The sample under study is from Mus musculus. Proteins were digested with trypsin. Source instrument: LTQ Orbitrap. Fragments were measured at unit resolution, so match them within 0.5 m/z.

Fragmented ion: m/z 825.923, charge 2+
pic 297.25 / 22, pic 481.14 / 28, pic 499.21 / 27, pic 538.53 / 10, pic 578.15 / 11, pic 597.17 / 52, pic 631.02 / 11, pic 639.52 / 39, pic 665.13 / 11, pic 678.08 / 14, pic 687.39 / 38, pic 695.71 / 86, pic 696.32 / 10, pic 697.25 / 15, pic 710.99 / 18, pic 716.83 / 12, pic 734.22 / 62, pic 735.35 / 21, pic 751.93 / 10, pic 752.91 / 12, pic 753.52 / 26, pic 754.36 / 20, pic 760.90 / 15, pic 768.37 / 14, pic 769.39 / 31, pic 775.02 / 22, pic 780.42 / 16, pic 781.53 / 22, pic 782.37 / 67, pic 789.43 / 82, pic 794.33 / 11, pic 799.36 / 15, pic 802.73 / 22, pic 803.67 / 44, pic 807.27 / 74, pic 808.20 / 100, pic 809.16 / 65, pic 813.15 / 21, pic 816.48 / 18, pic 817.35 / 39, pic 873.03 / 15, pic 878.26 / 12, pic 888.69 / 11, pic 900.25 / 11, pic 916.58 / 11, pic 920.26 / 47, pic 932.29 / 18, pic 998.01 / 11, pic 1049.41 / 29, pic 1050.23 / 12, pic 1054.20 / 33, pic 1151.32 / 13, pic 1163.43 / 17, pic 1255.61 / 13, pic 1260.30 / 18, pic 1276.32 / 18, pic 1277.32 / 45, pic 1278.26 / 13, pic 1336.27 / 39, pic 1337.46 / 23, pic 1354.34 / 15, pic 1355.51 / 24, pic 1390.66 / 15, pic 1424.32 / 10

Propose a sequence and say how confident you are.
IFINNEWHNSVSGK(+6)
ID confidence: 99%
Next best: none found

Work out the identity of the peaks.
297.25 y3, 597.17 y6, 639.52 y11++, 695.71 y12++, 734.22 y7, 735.35 y7 iso1, 769.39 y13++, 900.25 b7-NH3, 920.26 y8, 1049.41 y9, 1050.23 y9 iso1, 1054.20 b8, 1151.32 b9-NH3, 1163.43 y10, 1255.61 b10, 1277.32 y11, 1278.26 y11 iso1, 1354.34 b11, 1390.66 y12

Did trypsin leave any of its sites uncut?
None present.

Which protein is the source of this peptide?
Aldehyde dehydrogenase 1A1 (Aldh1a1, P24549), residues 23 to 36.

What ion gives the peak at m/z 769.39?
m/z: 769.39 | Ion: y13++ | Description: the last 13 residues (FINNEWHNSVSGK), charge 2+